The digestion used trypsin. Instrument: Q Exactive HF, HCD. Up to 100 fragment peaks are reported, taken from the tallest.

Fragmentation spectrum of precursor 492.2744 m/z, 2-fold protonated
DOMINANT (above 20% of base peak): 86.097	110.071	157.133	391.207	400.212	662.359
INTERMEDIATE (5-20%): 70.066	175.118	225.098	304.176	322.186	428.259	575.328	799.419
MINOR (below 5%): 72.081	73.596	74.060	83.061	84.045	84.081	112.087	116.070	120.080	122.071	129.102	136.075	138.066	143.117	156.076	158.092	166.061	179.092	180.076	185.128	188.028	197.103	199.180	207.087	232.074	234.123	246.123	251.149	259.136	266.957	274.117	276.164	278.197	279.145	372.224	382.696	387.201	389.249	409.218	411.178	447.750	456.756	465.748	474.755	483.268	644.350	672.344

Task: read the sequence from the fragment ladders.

The precursor sits at m/z 492.2744 with charge 2+, so the neutral mass is 982.534 Da.

y series (read from the C-terminus; start 19.018, water plus a proton):
y1 175.118: +156.100 = R
y2 276.164: +101.046 = T
y3 389.249: +113.085 = L/I
y4 575.328: +186.079 = W
y5 662.359: +87.031 = S
y6 799.419: +137.060 = H
What remains between the final y ion and the whole peptide (MH+)? 184.12 = a gap that could be A + L/I

Here is the b series, read from the N-terminus and starting from a proton (1.007):
b2 185.128: +184.121 = a gap that could be A + L/I
b3 322.186: +137.058 = H
b4 409.218: +87.032 = S

Putting the steps together: <184.121>HSWLTR. This is not a full sequence. L is written for L/I.

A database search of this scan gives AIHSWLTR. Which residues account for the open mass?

AI accounts for the 184.121 gap (calc. 184.121).
Peptide mass: 982.535 Da (calculated).

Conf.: 0.99
Fragment ions: 74.06 Imm-T, 86.10 Imm-L/I, 110.07 Imm-H, 112.09 Imm-R-NH3, 157.13 a2, 158.09 y1-NH3, 175.12 y1, 185.13 b2, 197.10 internal-HS-CO, 207.09 internal-HS-H2O, 225.10 internal-HS, 246.12 internal-SW-CO, 251.15 internal-IH, 259.14 y2-NH3, 274.12 internal-SW, 276.16 y2, 304.18 b3-H2O, 322.19 b3, 372.22 y3-NH3, 387.20 internal-SWL, 389.25 y3, 391.21 b4-H2O, 400.21 y6²⁺, 409.22 b4, 411.18 internal-HSW, 447.75 y7-H2O²⁺, 456.76 y7²⁺, 483.27 p-H2O²⁺, 575.33 y4, 644.35 y5-H2O, 662.36 y5, 799.42 y6